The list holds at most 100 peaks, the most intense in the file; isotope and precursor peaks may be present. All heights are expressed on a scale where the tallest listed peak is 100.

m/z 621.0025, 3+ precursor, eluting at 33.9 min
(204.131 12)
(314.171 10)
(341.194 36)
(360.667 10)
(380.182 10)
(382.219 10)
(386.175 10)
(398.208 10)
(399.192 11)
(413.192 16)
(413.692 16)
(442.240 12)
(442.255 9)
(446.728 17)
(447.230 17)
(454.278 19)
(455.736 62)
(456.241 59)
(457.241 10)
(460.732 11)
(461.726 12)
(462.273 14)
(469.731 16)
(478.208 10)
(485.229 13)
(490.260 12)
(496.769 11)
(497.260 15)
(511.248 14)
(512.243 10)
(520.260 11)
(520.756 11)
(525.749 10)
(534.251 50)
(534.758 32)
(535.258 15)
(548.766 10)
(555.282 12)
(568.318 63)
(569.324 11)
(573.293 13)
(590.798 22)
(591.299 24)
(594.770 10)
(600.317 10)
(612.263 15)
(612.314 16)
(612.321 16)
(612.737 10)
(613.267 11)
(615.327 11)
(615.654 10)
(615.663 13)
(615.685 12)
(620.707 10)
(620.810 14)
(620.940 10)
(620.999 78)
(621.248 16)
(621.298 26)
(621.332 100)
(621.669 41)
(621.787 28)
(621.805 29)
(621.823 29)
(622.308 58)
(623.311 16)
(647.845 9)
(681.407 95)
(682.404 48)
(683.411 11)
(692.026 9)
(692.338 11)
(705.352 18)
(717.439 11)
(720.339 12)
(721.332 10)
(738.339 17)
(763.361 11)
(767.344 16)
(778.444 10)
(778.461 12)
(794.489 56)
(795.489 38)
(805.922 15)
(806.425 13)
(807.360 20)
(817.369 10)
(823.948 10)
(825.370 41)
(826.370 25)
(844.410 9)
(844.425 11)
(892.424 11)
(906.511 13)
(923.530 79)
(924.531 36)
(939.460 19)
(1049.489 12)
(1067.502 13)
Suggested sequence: HLKEDDSIEIINIHGK
Estimated probability: 0.99
Other candidates: -
Modifications: none; Calculated mass: 1859.9741 Da; Precursor mass error: +6.2 ppm; Intensity explained: 53%; Bonds covered: 10 of 15; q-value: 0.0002; Order taken from the database: H1-L2, K3-D6, G15-K16
Peak identities: 204.131 [y2+]; 341.194 [y3+]; 360.667 [b6-H2O++]; 413.192 [b7++]; 413.692 [b7++ 13C]; 454.278 [y4+]; 460.732 [b8-H2O++]; 462.273 [y8++]; 469.731 [b8++]; 525.749 [b9-NH3++]; 534.251 [b9++]; 568.318 [y5+]; 569.324 [y5+ 13C]; 590.798 [b10++]; 591.299 [b10++ 13C]; 615.327 [p-NH3+++]; 615.663 [p-NH3+++ 13C]; 620.999 [p+++]; 621.332 [p+++ 13C]; 621.669 [p+++ 13C2]; 681.407 [y6+]; 682.404 [y6+ 13C]; 683.411 [y6+ 13C2]; 720.339 [b6-H2O+]; 738.339 [b6+]; 794.489 [y7+]; 795.489 [y7+ 13C]; 805.922 [y14++]; 806.425 [y14++ 13C]; 807.360 [b7-H2O+]; 825.370 [b7+]; 826.370 [b7+ 13C]; 906.511 [y8-NH3+]; 923.530 [y8+]; 924.531 [y8+ 13C]; 1049.489 [b9-H2O+]; 1067.502 [b9+]

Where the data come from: The sample analysed here came from Phocaeicola dorei CL02T00C15. Recorded for this sample: strain: CL02T00C15; medium: SAB+ broth. Protease: trypsin. Measured on timsTOF Pro.